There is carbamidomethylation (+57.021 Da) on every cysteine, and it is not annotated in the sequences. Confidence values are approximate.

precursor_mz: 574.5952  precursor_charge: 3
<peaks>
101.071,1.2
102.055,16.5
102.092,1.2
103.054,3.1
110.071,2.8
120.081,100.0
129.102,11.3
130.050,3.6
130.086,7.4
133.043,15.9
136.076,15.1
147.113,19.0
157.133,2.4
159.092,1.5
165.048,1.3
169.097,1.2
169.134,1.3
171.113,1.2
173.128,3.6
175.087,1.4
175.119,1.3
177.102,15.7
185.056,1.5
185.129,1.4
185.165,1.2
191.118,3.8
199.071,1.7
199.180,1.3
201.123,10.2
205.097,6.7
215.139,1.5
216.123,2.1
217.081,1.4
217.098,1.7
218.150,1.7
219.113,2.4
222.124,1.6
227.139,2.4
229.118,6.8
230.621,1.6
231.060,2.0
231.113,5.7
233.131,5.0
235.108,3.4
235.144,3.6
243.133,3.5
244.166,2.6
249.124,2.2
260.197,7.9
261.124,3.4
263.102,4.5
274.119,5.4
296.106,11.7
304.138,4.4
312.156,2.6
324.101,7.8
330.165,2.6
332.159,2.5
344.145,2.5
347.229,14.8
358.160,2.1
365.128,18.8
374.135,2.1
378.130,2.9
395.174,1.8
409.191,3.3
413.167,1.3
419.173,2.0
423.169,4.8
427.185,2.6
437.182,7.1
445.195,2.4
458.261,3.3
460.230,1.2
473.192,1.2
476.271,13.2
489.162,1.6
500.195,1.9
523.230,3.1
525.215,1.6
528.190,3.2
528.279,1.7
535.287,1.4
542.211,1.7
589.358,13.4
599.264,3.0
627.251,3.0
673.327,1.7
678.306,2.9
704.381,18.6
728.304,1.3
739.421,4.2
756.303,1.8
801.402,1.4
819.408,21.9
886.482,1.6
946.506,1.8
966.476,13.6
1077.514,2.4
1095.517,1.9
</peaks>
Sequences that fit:
1) GFCYVEFDDLESLK - 0.99
PTMs: only the fixed ones; Monoisotopic mass: 1720.7654 Da; Intensity explained: 76%; Backbone bonds with an ion: 12 of 13; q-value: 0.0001; Taxon: Danio rerio; Precursor neutral mass: 1720.764 Da
Peaks accounted for: 102.055 = immonium E | 120.081 = immonium F | 129.102 = y1-H2O | 130.086 = y1-NH3 | 133.043 = immonium C(cam) | 136.076 = immonium Y | 147.113 = y1 | 173.128 = int SL-CO | 177.102 = a2 | 199.071 = int ES-H2O | 201.123 = int SL | 205.097 = b2 | 215.139 = int LE-CO | 217.081 = int ES | 229.118 = int VE | 231.060 = int DD | 235.108 = int FD-CO | 243.133 = int LE | 260.197 = y2 | 263.102 = int FD | 296.106 = int CY-CO | 312.156 = int LES-H2O | 324.101 = int CY | 330.165 = int LES | 344.145 = int DDL | 347.229 = y3 | 358.160 = int DLE | 365.128 = b3 | 378.130 = int FDD | 423.169 = int CYV | 445.195 = int DLES | 458.261 = y4-H2O | 476.271 = y4 | 500.195 = a4 | 528.190 = b4 | 589.358 = y5 | 704.381 = y6 | 728.304 = a6 | 756.303 = b6 | 801.402 = y7-H2O | 819.408 = y7 | 966.476 = y8 | 1077.514 = y9-H2O | 1095.517 = y9

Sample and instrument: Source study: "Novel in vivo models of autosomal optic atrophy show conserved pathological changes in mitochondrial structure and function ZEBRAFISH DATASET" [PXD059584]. Derived from Danio rerio. The study tests how loss of Opa1, the gene behind autosomal optic atrophy, affects mitochondrial proteins in vivo, using zebrafish opa1 crispant larvae. Heads of opa1 crispant and buffer-injected control larvae at about 123 hours post fertilisation were compared by label-free proteomics. The proteins were cleaved with trypsin. Recorded on Q Exactive. The software merged each recognised isotope cluster into one peak at charge 1.